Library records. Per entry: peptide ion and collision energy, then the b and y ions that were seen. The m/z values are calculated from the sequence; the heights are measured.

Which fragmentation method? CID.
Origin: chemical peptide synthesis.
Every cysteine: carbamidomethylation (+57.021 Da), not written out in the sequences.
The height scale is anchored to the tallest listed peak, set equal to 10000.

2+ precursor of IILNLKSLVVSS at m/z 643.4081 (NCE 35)
(193.082, 900) = y_2
(227.175, 1000) = b_2
(292.150, 1400) = y_3
(340.259, 600) = b_3
(360.219, 100) = y_7++
(391.219, 2500) = y_4
(391.760, 300) = b_7++
(416.761, 200) = y_8++
(448.302, 200) = b_8++
(454.302, 1400) = b_4
(473.782, 200) = y_9++
(497.837, 1500) = b_9++
(504.303, 1700) = y_5
(530.324, 1600) = y_10++
(547.371, 3501) = b_10++
(567.386, 2900) = b_5
(586.866, 600) = y_11++
(590.887, 7700) = b_11++
(591.335, 10000) = y_6
(695.481, 800) = b_6
(719.430, 2400) = y_7
(782.513, 700) = b_7
(832.514, 700) = y_8
(895.598, 3000) = b_8
(946.557, 1500) = y_9
(994.666, 8398) = b_9
(1059.641, 3899) = y_10
(1093.734, 8901) = b_10
(1172.725, 200) = y_11
(1180.766, 100) = b_11

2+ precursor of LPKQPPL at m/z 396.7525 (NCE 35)
(211.144, 400) = b_2
(229.155, 500) = y_2
(282.679, 200) = b_5++
(326.207, 1300) = y_3
(331.205, 800) = b_6++
(339.239, 300) = b_3
(340.211, 10000) = y_6++
(467.298, 800) = b_4
(564.350, 600) = b_5
(582.361, 1500) = y_5
(679.414, 1899) = y_6

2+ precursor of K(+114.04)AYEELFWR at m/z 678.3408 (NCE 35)
(303.648, 100) = b_4++
(314.182, 1899) = b_2
(361.198, 2100) = y_2
(368.169, 100) = b_5++
(375.700, 300) = y_5++
(424.711, 100) = b_6++
(440.222, 100) = y_6++
(477.246, 2100) = b_3
(498.245, 100) = b_7++
(508.267, 3301) = y_3
(521.753, 300) = y_7++
(557.272, 200) = y_8++
(591.285, 200) = b_8++
(606.288, 1899) = b_4
(621.351, 10000) = y_4
(735.331, 1300) = b_5
(750.393, 3301) = y_5
(848.415, 2400) = b_6
(879.436, 3601) = y_6
(995.483, 1801) = b_7
(1042.499, 8501) = y_7
(1113.536, 1200) = y_8
(1181.563, 1000) = b_8

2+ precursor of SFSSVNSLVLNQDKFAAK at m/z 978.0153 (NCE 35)
(289.187, 400) = y_3
(322.140, 100) = b_3
(409.172, 200) = b_4
(436.255, 1500) = y_4
(508.240, 400) = b_5
(564.350, 2900) = y_5
(567.319, 100) = y_10++
(622.283, 400) = b_6
(623.861, 400) = y_11++
(667.377, 300) = y_12++
(679.377, 1100) = y_6
(709.315, 400) = b_7
(724.399, 1801) = y_13++
(760.391, 300) = b_14++
(773.933, 1200) = y_14++
(807.436, 1500) = y_7
(817.449, 3201) = y_15++
(822.399, 700) = b_8
(833.925, 500) = b_15++
(860.965, 3799) = y_16++
(869.444, 1300) = b_16++
(904.963, 3000) = b_17++
(921.468, 8101) = b_9
(934.499, 3201) = y_17++
(1034.552, 10000) = b_10
(1133.631, 6401) = y_10
(1148.595, 400) = b_11
(1246.715, 2800) = y_11
(1276.653, 500) = b_12
(1333.747, 3000) = y_12
(1391.680, 1899) = b_13
(1447.790, 4800) = y_13
(1519.775, 600) = b_14
(1546.859, 400) = y_14
(1633.891, 100) = y_15
(1666.844, 1000) = b_15
(1720.923, 500) = y_16
(1737.881, 1300) = b_16
(1808.918, 500) = b_17

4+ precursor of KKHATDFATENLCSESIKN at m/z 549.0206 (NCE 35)
(261.156, 400) = y_2
(339.177, 200) = y_6++
(374.240, 200) = y_3
(415.207, 200) = b_11+++
(419.192, 400) = y_7++
(452.902, 1000) = b_12+++
(461.272, 400) = y_4
(475.734, 400) = y_8++
(500.764, 200) = b_9++
(506.245, 500) = b_13+++
(535.256, 400) = b_14+++
(578.270, 800) = b_15+++
(590.314, 200) = y_5
(607.281, 500) = b_16+++
(622.307, 1899) = b_11++
(644.976, 300) = b_17+++
(677.346, 900) = y_6
(678.849, 1000) = b_12++
(687.674, 10000) = b_18+++
(758.864, 400) = b_13++
(802.380, 100) = b_14++
(837.377, 500) = y_7
(910.418, 200) = b_16++
(966.960, 1700) = b_17++
(968.939, 300) = y_17++

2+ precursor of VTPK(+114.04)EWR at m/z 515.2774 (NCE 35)
(201.123, 300) = b_2
(361.198, 400) = y_2
(415.219, 10000) = y_5++
(465.743, 400) = y_6++
(669.357, 100) = b_5
(829.432, 1300) = y_5

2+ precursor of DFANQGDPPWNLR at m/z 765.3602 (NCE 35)
(263.103, 100) = b_2
(288.203, 300) = y_2
(334.140, 200) = b_3
(402.246, 700) = y_3
(448.183, 300) = b_4
(576.241, 1000) = b_5
(588.325, 200) = y_4
(598.794, 700) = y_10++
(633.263, 500) = b_6
(634.313, 900) = y_11++
(685.378, 500) = y_5
(707.847, 100) = y_12++
(748.290, 5498) = b_7
(782.431, 10000) = y_6
(845.342, 200) = b_8
(897.458, 500) = y_7
(954.479, 1700) = y_8
(1082.538, 500) = y_9
(1128.474, 800) = b_10
(1196.581, 300) = y_10
(1242.517, 300) = b_11
(1355.601, 500) = b_12

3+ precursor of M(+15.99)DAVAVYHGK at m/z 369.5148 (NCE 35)
(171.100, 1100) = y_3++
(204.134, 500) = y_2
(252.632, 1801) = y_4++
(263.070, 1500) = b_2
(334.107, 1100) = b_3
(337.685, 10000) = y_6++
(341.193, 1801) = y_3
(387.219, 4099) = y_7++
(422.737, 5400) = y_8++
(433.175, 800) = b_4
(452.205, 300) = b_8++
(480.251, 3101) = y_9++
(480.716, 1801) = b_9++
(504.257, 7300) = y_4
(603.325, 2000) = y_5
(674.362, 1400) = y_6